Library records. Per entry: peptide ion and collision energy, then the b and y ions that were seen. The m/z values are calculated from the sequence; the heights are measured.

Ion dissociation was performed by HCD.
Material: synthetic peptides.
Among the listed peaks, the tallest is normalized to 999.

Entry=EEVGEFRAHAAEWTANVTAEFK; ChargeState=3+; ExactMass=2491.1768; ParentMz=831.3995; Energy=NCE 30
147.113 740 y1
259.092 923 b2
294.181 520 y2
494.261 361 y4
528.249 490 b9^2
563.767 531 b10^2
595.309 613 y5
599.286 289 b11^2
663.807 999 b12^2
756.847 372 b13^2
808.420 399 y7
879.457 805 y8
899.911 318 b16^2
918.432 300 b8
980.505 571 y9
1068.019 502 y19^2
1117.553 788 y20^2
1166.584 590 y10
1366.664 249 y12
//

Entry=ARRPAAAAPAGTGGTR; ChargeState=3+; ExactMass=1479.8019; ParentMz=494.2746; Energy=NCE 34
175.119 216 y1
192.627 108 b3^2
228.146 41 b2
276.167 12 y2
276.672 46 b5^2
312.190 98 b6^2
333.188 20 y3
347.709 269 b7^2
358.688 715 y8^2
383.228 382 b8^2
384.247 56 b3
390.210 132 y4
394.206 41 y9^2
431.754 153 b9^2
467.272 138 b10^2
491.257 111 y5
495.783 160 b11^2
546.307 95 b12^2
548.279 613 y6
549.289 106 y13^2
574.818 118 b13^2
603.329 217 b14^2
619.316 605 y7
623.374 17 b6
627.339 143 y14^2
653.852 113 b15^2
694.411 62 b7
716.369 999 y8
765.448 129 b8
787.406 138 y9
858.443 81 y10
929.480 40 y11
1097.570 52 y13
//

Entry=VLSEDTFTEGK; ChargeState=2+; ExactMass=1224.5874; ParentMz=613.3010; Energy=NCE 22
147.113 6 y1
204.134 37 y2
213.160 393 b2
300.192 41 b3
333.177 11 y3
434.225 14 y4
507.225 51 y9^2
544.261 8 b5
563.767 71 y10^2
581.293 24 y5
682.341 50 y6
797.368 92 y7
926.410 85 y8
1013.442 999 y9
1126.526 75 y10
//

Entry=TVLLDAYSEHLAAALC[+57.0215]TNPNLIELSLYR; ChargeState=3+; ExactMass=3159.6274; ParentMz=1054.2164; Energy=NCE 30
175.119 65 y1
201.123 384 b2
314.207 331 b3
451.266 69 y3
538.298 222 y4
609.348 175 y10^2
651.382 173 y5
657.340 43 b12^2
692.859 65 b13^2
728.378 50 b14^2
780.425 449 y6
893.509 350 y7
1006.593 238 y8
1120.636 120 y9
1129.552 53 b10
1217.689 999 y10
1242.636 130 b11
1255.633 125 b23^2
1313.674 122 b12
1331.732 210 y11
1384.711 168 b13
1432.779 202 y12
1455.748 168 b14
1568.832 56 b15
1592.810 131 y13
//

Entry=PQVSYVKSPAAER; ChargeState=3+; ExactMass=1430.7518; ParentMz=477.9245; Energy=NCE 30
175.119 333 y1
226.119 467 b2
272.148 562 y5^2
315.664 149 y6^2
325.187 242 b3
375.199 101 y3
379.711 124 y7^2
412.219 134 b4
429.246 67 y8^2
445.243 195 b8^2
446.236 364 y4
543.289 999 y5
554.293 131 y10^2
575.282 218 b5
603.828 250 y11^2
630.321 754 y6
667.857 141 y12^2
674.351 193 b6
758.416 240 y7
802.446 54 b7
857.484 162 y8
//

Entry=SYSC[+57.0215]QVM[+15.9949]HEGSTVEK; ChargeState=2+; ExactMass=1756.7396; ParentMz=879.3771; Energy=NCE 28
147.113 304 y1
251.103 254 b2
276.155 449 y2
338.135 128 b3
375.224 185 y3
476.271 125 y4
498.165 49 b4
563.304 81 y5
566.769 24 y10^2
598.229 64 b10^2
620.325 423 y6
626.224 152 b5
630.798 20 y11^2
692.269 58 b12^2
710.813 390 y12^2
725.292 165 b6
749.368 279 y7
754.329 999 y13^2
806.324 86 b14^2
835.861 109 y14^2
872.328 65 b7
886.427 487 y8
1009.387 112 b8
1033.462 497 y9
1132.530 263 y10
1138.429 186 b9
1195.451 77 b10
1260.589 119 y11
1282.483 66 b11
1383.530 74 b12
1420.620 63 y12
1482.599 140 b13
1507.652 120 y13
1611.641 133 b14
//

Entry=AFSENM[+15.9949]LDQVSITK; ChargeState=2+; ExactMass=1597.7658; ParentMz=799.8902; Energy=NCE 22
147.113 95 y1
219.113 130 b2
248.160 426 y2
306.145 84 b3
361.245 138 y3
435.187 76 b4
448.277 554 y4
547.345 114 y5
549.230 57 b5
582.800 127 y10^2
647.321 74 y11^2
675.404 142 y6
690.837 999 y12^2
696.266 90 b6
764.372 121 y13^2
790.430 377 y7
809.350 103 b7
903.515 272 y8
924.377 60 b8
1050.550 143 y9
1052.435 56 b9
1151.504 204 b10
1164.593 267 y10
1238.536 47 b11
1293.635 54 y11
1351.620 64 b12
1380.667 140 y12
1452.667 27 b13
//

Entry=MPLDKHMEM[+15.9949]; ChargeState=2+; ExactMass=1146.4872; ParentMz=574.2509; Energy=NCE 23
166.053 280 y1
229.101 33 b2
342.185 92 b3
426.136 82 y3
457.212 59 b4
460.204 134 y7^2
491.728 37 b8^2
508.731 999 y8^2
563.195 68 y4
585.307 45 b5
691.290 97 y5
722.365 33 b6
806.317 142 y6
919.401 224 y7
982.448 119 b8
1016.454 314 y8
//

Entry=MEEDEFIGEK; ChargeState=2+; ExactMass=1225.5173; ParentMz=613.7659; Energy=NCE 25
147.113 72 y1
261.090 999 b2
276.155 28 y2
333.177 404 y3
361.690 2 y6^2
390.133 131 b3
419.203 5 y7^2
446.261 130 y4
483.724 11 y8^2
505.160 54 b4
548.246 33 y9^2
593.329 151 y5
634.202 25 b5
722.372 124 y6
781.271 30 b6
837.399 280 y7
894.355 16 b7
951.376 4 b8
966.441 982 y8
1080.419 6 b9
1095.484 418 y9
//